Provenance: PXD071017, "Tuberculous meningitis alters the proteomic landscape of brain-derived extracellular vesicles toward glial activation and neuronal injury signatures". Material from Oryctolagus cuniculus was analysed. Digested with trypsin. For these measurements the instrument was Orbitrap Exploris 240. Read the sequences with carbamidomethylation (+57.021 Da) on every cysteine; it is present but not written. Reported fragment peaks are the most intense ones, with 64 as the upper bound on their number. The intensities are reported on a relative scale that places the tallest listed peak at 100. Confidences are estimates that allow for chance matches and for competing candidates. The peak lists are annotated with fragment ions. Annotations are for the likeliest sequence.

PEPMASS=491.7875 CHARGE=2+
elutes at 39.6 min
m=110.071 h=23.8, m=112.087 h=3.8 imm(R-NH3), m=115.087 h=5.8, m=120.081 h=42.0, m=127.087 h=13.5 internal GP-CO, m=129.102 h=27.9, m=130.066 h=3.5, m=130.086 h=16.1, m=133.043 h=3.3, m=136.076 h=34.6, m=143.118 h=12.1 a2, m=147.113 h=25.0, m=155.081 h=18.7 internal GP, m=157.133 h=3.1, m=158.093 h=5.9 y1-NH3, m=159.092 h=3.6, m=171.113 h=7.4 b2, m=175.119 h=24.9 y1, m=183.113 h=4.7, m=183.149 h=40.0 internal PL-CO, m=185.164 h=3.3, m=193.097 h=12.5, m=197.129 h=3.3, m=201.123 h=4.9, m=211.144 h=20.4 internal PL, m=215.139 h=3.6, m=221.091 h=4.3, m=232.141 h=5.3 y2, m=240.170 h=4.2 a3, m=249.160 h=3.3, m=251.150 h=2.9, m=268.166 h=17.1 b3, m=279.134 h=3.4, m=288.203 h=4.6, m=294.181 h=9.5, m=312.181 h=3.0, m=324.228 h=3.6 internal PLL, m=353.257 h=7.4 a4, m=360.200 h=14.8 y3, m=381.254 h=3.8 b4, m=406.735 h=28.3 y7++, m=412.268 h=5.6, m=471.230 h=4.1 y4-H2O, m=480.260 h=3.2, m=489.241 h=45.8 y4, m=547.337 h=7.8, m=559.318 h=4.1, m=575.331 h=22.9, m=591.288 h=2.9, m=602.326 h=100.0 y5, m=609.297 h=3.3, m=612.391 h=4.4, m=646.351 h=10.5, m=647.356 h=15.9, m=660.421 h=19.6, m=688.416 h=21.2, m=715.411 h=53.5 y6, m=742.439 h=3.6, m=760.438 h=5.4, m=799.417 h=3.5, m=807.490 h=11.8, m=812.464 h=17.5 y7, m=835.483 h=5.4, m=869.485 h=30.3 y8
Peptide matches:
1. LGPLLEQGR | 99%
Modified residues: none
Formula: C43H75N13O13
Mass error: -0.3 ppm
Bonds covered: 8 of 8
Measured neutral mass: 981.560 Da
Residues the ladder does not order: none